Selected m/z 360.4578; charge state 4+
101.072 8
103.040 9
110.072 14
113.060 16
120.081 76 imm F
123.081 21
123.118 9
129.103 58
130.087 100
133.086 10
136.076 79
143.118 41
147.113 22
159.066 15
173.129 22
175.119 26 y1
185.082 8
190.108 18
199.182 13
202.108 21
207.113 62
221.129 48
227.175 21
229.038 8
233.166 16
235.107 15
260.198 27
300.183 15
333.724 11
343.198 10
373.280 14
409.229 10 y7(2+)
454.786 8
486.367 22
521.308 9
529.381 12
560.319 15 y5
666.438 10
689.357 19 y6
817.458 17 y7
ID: LTFFIKEGEKAR (0.90)
Molecular formula: C67H107N17O18
Theoretical neutral mass: 1437.7980 Da
Mass error: +2.8 ppm
Backbone bonds with an ion: 4 of 11
From protein: Outer membrane protein assembly factor BamA (NITMOv2_3540, A0A0K2GH52)
Protein's organism: Nitrospira moscoviensis
Measured neutral mass: 1437.802 Da
Order not fixed by the main ion series: L1-I5, G8-A11

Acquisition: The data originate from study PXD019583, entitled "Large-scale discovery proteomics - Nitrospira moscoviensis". This one is from Nitrospira moscoviensis. Digest: trypsin. Recorded on Q Exactive.